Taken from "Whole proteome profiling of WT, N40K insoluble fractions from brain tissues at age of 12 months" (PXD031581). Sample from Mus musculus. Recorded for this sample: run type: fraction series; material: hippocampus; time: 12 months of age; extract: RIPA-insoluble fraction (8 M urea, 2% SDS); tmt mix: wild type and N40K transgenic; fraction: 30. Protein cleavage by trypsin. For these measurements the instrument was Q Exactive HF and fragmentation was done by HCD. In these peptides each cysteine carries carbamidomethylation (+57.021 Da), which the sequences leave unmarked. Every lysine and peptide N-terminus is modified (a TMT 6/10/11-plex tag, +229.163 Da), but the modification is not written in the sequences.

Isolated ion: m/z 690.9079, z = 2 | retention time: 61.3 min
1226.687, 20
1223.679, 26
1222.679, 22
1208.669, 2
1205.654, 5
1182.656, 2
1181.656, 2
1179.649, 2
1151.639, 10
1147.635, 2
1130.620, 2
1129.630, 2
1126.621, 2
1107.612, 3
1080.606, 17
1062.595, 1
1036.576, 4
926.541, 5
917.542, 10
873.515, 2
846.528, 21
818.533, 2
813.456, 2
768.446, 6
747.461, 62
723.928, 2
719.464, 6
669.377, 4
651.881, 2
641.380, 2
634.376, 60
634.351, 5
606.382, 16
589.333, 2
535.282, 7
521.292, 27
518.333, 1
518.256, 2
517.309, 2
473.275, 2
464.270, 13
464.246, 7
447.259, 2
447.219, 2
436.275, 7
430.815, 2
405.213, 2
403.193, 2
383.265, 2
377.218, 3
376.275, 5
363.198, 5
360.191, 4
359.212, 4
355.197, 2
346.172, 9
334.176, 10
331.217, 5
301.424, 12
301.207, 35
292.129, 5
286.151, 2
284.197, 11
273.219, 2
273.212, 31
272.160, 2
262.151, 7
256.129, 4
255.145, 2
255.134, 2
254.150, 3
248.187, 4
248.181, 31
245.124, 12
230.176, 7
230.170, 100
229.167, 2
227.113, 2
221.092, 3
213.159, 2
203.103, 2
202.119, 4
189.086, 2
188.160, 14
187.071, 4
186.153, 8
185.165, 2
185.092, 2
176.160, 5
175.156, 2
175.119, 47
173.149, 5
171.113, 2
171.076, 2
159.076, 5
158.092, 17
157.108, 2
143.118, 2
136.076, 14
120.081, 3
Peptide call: AYGLLVATTSR
Probability correct: 99%
Precursor error: +2.7 ppm
Measured neutral mass: 1379.801 Da
Order taken from the database: none
Labelled peaks: Y immonium (136.08), internal-GL-CO (143.12), y1-H2O (157.11), y1-NH3 (158.09), internal-TS-H2O (171.08), internal-GL (171.11), y1 (175.12), internal-TT-H2O (185.09), internal-LV-CO (185.17), internal-TS (189.09), internal-TT (203.10), internal-LV (213.16), internal-YG (221.09), intact tag (230.17), y2-NH3 (245.12), internal-VAT-H2O (254.15), y2 (262.15), internal-VAT (272.16), a1 (273.21), internal-GLL (284.20), b1 (301.21), internal-YGL (334.18), y3-NH3 (346.17), y3 (363.20), internal-GLLV (383.27), a2 (436.28), y4-NH3 (447.22), internal-YGLL (447.26), y4 (464.25), b2 (464.27), y5-NH3 (518.26), b3 (521.29), y5 (535.28), a4 (606.38), y6 (634.35), b4 (634.38), a5 (719.46), b5 (747.46), a6 (818.53), b6 (846.53), y9 (917.54), y10-H2O (1062.60), y10 (1080.61)